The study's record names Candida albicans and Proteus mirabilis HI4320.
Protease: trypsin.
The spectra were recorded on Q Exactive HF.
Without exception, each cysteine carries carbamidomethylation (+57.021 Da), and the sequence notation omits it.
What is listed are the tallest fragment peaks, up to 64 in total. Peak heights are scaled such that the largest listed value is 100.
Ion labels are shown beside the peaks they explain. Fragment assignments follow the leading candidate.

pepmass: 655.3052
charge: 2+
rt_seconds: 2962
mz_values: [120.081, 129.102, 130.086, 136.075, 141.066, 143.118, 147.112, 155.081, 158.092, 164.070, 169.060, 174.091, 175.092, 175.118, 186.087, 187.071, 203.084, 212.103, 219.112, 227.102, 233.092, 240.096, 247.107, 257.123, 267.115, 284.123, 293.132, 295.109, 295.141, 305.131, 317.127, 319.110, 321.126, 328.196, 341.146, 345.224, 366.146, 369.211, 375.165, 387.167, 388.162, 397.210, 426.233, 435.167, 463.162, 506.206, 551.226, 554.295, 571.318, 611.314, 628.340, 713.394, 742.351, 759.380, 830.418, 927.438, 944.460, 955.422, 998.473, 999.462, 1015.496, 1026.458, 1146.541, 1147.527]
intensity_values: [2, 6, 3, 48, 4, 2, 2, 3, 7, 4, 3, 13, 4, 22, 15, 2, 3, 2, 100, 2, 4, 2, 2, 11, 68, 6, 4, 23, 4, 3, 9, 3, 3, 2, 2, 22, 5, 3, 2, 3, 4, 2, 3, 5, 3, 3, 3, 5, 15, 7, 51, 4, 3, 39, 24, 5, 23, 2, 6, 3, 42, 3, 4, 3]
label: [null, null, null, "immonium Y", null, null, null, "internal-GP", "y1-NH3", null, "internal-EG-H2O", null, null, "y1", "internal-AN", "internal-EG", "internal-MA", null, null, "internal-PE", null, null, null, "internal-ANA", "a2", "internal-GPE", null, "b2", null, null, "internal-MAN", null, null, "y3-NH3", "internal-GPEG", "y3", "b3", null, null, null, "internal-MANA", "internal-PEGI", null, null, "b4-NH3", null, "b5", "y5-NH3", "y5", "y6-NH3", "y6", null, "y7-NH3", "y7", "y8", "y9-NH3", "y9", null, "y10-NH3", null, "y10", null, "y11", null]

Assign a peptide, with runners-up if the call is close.
YMANAMGPEGIR
Probability: 99%

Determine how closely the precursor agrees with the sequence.
The calculated m/z comes out at 655.3050, for an error of +0.3 ppm.

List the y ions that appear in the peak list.
y1, y3, y5, y6, y7, y8, y9, y10 and y11.